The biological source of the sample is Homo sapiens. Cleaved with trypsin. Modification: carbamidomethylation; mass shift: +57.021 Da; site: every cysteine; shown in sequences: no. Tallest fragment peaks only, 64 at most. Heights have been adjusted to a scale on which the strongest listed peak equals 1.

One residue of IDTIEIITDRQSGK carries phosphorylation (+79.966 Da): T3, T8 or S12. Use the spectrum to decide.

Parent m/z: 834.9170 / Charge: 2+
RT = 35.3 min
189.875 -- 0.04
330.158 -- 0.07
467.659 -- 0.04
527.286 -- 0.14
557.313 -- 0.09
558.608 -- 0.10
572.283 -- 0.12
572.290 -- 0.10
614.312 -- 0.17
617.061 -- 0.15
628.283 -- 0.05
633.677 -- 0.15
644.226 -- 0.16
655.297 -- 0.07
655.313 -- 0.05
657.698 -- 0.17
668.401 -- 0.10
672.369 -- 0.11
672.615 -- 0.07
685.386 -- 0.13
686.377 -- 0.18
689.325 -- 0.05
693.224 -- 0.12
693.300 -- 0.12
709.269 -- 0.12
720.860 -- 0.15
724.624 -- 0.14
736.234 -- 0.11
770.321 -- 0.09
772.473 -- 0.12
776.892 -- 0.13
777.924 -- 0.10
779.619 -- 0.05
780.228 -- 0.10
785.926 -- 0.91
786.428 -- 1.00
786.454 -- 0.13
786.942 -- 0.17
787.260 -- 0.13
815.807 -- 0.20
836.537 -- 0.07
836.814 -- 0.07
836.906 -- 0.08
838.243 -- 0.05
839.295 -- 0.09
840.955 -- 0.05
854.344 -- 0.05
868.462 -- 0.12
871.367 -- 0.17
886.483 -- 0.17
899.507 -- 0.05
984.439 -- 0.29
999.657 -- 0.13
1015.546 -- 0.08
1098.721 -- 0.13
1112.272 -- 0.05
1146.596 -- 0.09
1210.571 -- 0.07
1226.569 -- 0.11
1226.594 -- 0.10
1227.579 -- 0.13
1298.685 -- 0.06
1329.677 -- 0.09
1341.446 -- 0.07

y5 at 655.297, y6 at 770.321 and b11 at 1298.685 can be explained by S12 but not by T8. Compatible with b6 at 685.386, y7 at 871.367 and y8 at 984.439: S12. Not compatible: T3. It is on S12, making the peptide IDTIEIITDRQS[Phospho]GK.

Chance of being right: 0.99
Identified fragments:
557.313,y5-98
572.290,b5
655.297,y5
685.386,b6
720.860,y12^2+
770.321,y6
785.926,precursor-98^2+
786.428,precursor-98^2+ iso1
854.344,y7-17
871.367,y7
886.483,y8-98
899.507,b8
984.439,y8
1226.569,y10
1227.579,y10 iso1
1298.685,b11